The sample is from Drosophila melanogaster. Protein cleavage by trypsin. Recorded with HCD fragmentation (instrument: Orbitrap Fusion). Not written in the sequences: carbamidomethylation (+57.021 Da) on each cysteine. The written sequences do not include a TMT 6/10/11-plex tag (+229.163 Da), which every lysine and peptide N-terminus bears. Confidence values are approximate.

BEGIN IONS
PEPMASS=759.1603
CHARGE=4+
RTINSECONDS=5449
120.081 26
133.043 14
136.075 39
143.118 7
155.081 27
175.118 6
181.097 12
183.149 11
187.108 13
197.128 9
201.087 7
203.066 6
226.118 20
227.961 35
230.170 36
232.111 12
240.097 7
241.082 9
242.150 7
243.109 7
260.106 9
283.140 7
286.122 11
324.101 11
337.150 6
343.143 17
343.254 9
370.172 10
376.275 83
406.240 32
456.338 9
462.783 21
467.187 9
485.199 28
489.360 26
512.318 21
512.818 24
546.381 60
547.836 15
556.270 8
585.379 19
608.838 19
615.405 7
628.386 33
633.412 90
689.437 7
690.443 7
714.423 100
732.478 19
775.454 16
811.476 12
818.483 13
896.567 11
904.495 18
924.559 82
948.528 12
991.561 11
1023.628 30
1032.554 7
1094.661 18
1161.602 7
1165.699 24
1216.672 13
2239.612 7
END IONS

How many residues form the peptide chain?
Residues: 25.

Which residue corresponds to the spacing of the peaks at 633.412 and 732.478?
Measured gap 99.066 versus residue mass 99.068: a match to valine (V).

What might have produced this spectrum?
LLEEPLVAAYCVTEPGAGSDVSGIK
Match probability: 99%

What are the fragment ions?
{"376.275": "y1", "489.360": "y2", "546.381": "y3", "633.412": "y4", "732.478": "y5", "991.561": "y8", "1216.672": "y11", "608.838": "y11(2+)", "343.254": "b1", "456.338": "b2", "585.379": "b3", "714.423": "b4", "811.476": "b5", "924.559": "b6", "1023.628": "b7", "1094.661": "b8", "1165.699": "b9", "615.405": "y4-18", "896.567": "a6", "155.081": "internal-PG", "187.108": "internal-VS", "203.066": "internal-SD", "226.118": "internal-PGA", "232.111": "internal-CV-28", "242.150": "internal-VAA", "260.106": "internal-CV", "283.140": "internal-PGAG", "324.101": "internal-YC", "370.172": "internal-PGAGS", "485.199": "internal-PGAGSD", "133.043": "imm(C(cam))", "136.075": "imm(Y)", "230.170": "intact tag"}

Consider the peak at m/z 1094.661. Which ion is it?
m/z 1094.661 = b8; the first 8 residues (LLEEPLVA), charge 1+.

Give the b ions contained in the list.
b1, b2, b3, b4, b5, b6, b7, b8 and b9.